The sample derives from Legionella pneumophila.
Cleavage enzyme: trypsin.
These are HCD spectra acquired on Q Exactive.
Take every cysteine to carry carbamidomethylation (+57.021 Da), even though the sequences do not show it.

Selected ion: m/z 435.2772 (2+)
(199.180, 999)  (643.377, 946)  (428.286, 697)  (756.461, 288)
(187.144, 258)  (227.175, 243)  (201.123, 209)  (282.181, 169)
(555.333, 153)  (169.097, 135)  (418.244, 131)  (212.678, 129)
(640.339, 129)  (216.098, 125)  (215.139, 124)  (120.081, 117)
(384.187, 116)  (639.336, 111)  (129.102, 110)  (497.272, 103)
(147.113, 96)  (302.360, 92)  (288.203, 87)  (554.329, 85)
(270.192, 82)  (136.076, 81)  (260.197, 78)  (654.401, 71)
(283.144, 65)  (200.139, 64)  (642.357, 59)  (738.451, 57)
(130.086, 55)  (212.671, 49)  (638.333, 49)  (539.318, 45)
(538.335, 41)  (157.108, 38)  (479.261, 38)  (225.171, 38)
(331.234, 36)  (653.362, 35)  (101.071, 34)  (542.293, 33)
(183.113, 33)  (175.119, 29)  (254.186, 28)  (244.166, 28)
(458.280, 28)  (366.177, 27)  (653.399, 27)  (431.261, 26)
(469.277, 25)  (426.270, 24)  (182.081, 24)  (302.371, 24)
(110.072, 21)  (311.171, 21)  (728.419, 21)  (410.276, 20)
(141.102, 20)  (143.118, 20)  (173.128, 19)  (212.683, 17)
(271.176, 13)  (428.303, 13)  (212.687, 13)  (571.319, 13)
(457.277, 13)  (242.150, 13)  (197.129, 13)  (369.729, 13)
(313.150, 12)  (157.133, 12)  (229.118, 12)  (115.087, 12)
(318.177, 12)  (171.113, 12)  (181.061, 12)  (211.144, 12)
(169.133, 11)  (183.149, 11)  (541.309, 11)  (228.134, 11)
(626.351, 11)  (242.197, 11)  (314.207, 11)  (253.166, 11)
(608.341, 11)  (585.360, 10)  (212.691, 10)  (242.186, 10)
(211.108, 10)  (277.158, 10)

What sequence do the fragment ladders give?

The 2+ precursor at m/z 435.2772 corresponds to a neutral mass of 868.540 Da.

Beginning at water plus a proton (19.018), read the y ions from the C-terminus:
y1 147.113: +128.095 = K
y2 260.197: +113.084 = L/I
y3 331.234: +71.037 = A
y4 428.286: +97.052 = P
y6 643.377: +215.091 = a mass that would fit N + T, or Q + S
y7 756.461: +113.084 = L/I
From: last y ion; to: whole peptide (MH+); difference: 113.09 = L/I

b ions, from the N-terminus, starting at a proton (1.007):
b2 227.175: +226.168 = possibly L/I + L/I
b3 314.207: +87.032 = S
b5 539.318: +225.111 = a mass that would fit P + Q
From: last b ion; to: whole peptide (MH+ - H2O); difference: 312.22 = possibly R + R

Joining the ladders at b 314.207 and y 428.286: 128.06 = Q

Peptide matched to the spectrum: LLSQPAIK, computed mass 868.538 Da. The mass differences alone cannot distinguish L from I.

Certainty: confident, 99%
Assignments: 101.07 [immonium Q] | 129.10 [y(1)-H2O] | 130.09 [y(1)-NH3] | 141.10 [int(PA-CO)] | 147.11 [y(1)] | 169.10 [int(PA)] | 173.13 [int(LS-CO)] | 183.11 [int(LS-H2O)] | 199.18 [a(2)] | 201.12 [int(LS)] | 216.10 [int(SQ)] | 227.18 [b(2)] | 242.19 [y(2)-H2O] | 260.20 [y(2)] | 282.18 [int(PAI)] | 313.15 [int(SQP)] | 314.21 [b(3)] | 331.23 [y(3)] | 369.73 [y(7)-H2O^2] | 384.19 [int(SQPA)] | 410.28 [y(4)-H2O] | 426.27 [parent-H2O^2] | 428.29 [y(4)] | 539.32 [b(5)] | 626.35 [y(6)-NH3] | 643.38 [y(6)] | 738.45 [y(7)-H2O] | 756.46 [y(7)]